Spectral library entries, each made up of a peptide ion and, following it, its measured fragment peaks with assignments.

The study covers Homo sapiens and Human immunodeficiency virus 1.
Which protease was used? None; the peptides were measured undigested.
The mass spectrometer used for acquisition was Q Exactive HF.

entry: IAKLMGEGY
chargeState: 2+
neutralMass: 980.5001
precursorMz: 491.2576
mz_array: [69.070,72.081,74.060,84.044,84.081,86.096,102.055,110.071,120.081,129.102,132.102,136.076,139.123,157.133,165.055,166.086,182.081,185.129,193.097,200.140,201.124,233.150,239.103,244.093,313.223,318.112,373.122,407.156,408.297,426.308,431.196,556.208,557.348,559.291,560.175,630.328,661.223,730.244,797.386,868.424]
intensity_array: [42,155,85,42,234,1000,24,74,162,262,144,181,151,108,99,24,304,73,109,30,23,41,254,26,27,24,41,35,25,50,25,25,28,45,27,26,38,27,66,52]
label: [null,null,null,"immonium E-H2O","immonium K-NH3","immonium L/I","immonium E",null,null,null,null,"immonium Y",null,"a2",null,null,"y1","b2",null,"internal AK",null,null,"y2","internal GEG","b3","internal MGE",null,"y4-H2O","b4-H2O","b4","internal LMGE","y5","b5",null,null,null,null,null,"y7","y8"]
How sure: 0.99

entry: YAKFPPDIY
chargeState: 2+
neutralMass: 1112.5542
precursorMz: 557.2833
mz_array: [84.045,84.081,86.096,101.071,104.071,110.071,120.081,129.102,136.076,165.055,166.086,173.128,182.081,200.139,201.123,207.113,213.159,213.577,235.107,265.155,279.134,295.165,310.139,345.144,376.187,459.219,473.239,510.271,604.298,619.318,642.360,702.356,720.365,804.397,819.402,830.418,848.425,919.498,932.488,947.493]
intensity_array: [120,221,1000,141,48,92,644,355,621,188,456,139,404,44,77,190,43,85,115,161,62,50,73,46,59,55,57,148,108,76,75,167,83,54,136,87,598,88,54,91]
label: [null,"immonium K-NH3","immonium L/I",null,null,null,"immonium F",null,"immonium Y",null,null,null,"y1","internal AK",null,"a2",null,null,"b2",null,null,"y2","internal PPD",null,null,null,null,"b4","y5",null,null,null,null,null,"b7",null,null,null,"b8",null]
How sure: 0.99

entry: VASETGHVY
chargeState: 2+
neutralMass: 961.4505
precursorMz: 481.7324
mz_array: [70.065,72.081,74.060,84.045,84.081,86.097,110.071,120.081,129.102,136.076,143.118,156.077,169.097,169.134,171.113,181.108,182.081,189.087,195.088,209.103,217.082,237.135,296.135,322.140,395.204,423.198,475.230,484.216,512.210,536.643,536.977,576.278,583.284,611.279,664.305,774.342,792.353,897.490,961.488,1470.853]
intensity_array: [480,1000,42,59,285,364,428,45,307,92,356,290,36,37,347,56,54,38,40,144,40,37,64,46,47,46,35,47,119,47,38,86,37,100,42,70,104,278,199,46]
label: [null,"immonium V","immonium T","immonium E-H2O",null,null,"immonium H",null,null,"immonium Y","a2",null,null,null,"b2",null,"y1","internal SE-CO","internal GH",null,"internal SE","internal HV","internal TGH",null,"internal TGHV","y8-H2O++","y4",null,null,null,null,"y5",null,null,"b7-H2O","y7-H2O","y7",null,null,null]
How sure: 0.99

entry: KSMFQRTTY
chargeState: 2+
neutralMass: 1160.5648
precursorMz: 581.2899
mz_array: [84.045,84.081,86.097,101.107,102.055,104.053,110.071,120.081,129.066,129.102,136.076,147.076,159.092,169.122,171.113,182.081,183.149,198.124,199.108,216.134,225.099,283.129,311.154,347.175,540.278,668.337,815.405,870.415,879.451,946.446,952.504,962.487,980.498,998.507,1015.467,1033.478,1043.463,1143.544,1161.573,1389.885]
intensity_array: [35,1000,112,58,28,23,103,34,21,714,34,26,19,18,29,42,26,48,38,53,18,28,20,20,51,119,243,25,23,273,25,31,75,92,64,576,39,137,873,34]
label: ["immonium Q-NH3","immonium K-NH3",null,"a1",null,"immonium M",null,"immonium F",null,null,"immonium Y",null,null,null,null,"y1",null,"b2-H2O","b2-NH3","b2",null,"y2",null,"b3","y4","y5","y6",null,"b7","y7","a8","b8-H2O","b8",null,"y8-H2O","y8",null,null,"precursor",null]
How sure: 0.99

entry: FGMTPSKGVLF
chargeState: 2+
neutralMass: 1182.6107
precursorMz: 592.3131
mz_array: [84.044,84.081,86.097,104.053,110.071,120.081,129.102,131.107,136.076,147.102,159.092,166.087,169.134,182.082,185.092,197.129,205.097,207.113,226.155,230.114,233.096,233.165,261.133,261.160,263.196,279.171,313.187,328.224,336.138,419.175,437.186,469.277,581.225,582.362,626.367,683.410,747.440,820.434,848.488,905.456]
intensity_array: [97,327,966,381,114,1000,428,78,388,76,91,474,160,159,123,212,175,131,78,91,96,156,89,101,116,184,134,181,99,104,91,125,77,247,119,81,641,76,136,193]
label: [null,"immonium K-NH3","immonium L/I","immonium M",null,"immonium F",null,null,null,null,null,"y1",null,null,"internal PS",null,"b2",null,null,null,"internal MT",null,null,"y2-H2O",null,"y2","internal PSK",null,"b3","b4-H2O","b4","internal PSKGV",null,"internal PSKGVL",null,null,"y7",null,"y8","b9"]
How sure: 0.99